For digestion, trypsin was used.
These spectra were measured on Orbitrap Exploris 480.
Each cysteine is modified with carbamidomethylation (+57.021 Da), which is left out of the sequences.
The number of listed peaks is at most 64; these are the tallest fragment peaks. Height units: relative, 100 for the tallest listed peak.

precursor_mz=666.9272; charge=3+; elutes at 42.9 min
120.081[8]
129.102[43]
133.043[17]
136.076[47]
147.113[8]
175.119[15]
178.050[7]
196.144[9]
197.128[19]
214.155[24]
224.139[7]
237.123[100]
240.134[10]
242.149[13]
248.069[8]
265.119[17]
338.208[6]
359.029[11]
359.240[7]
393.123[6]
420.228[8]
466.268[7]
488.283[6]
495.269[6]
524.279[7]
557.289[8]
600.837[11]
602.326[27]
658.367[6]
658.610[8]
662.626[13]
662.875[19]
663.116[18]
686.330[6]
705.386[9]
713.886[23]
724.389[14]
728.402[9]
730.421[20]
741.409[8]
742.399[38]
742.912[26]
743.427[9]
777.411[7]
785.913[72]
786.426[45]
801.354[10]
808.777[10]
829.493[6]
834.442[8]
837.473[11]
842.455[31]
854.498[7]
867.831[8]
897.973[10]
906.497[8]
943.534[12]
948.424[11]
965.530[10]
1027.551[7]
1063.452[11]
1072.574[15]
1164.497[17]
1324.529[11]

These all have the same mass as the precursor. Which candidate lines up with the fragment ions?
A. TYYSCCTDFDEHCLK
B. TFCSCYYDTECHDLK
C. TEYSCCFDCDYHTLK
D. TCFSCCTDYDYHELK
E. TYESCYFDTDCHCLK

It's A: TYYSCCTDFDEHCLK. Matched b and y ions per candidate: 11 for A, 2 for B, 1 for C, 1 for D and 5 for E.

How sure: 0.99
Identified fragments:
mz,ion
120.081,imm F
129.102,y1-H2O
133.043,imm C(cam)
136.076,imm Y
147.113,y1
237.123,a2
265.119,b2
420.228,y3
557.289,y4
686.330,y5
801.354,y6
867.831,y13^2
948.424,y7
1063.452,y8
1164.497,y9
1324.529,y10